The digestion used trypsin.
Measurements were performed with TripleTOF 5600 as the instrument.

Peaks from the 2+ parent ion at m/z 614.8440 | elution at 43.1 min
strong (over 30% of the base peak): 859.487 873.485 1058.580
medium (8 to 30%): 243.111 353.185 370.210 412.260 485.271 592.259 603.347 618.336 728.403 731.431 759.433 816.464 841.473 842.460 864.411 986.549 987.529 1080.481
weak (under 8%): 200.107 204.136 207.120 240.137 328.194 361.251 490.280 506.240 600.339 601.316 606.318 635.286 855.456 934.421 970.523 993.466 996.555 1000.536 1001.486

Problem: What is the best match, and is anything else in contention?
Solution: AVAQQLQETLK
Estimated probability: 90%

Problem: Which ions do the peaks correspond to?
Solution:
mz,ion
353.19,b4-17
361.25,y3
370.21,b4
485.27,y8-18^2+
490.28,y4
600.34,y5-18
601.32,y5-17
618.34,y5
731.43,y6
841.47,y7-18
842.46,y7-17
859.49,y7
970.52,y8-17
987.53,y8
1058.58,y9

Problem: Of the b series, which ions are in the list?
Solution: b4.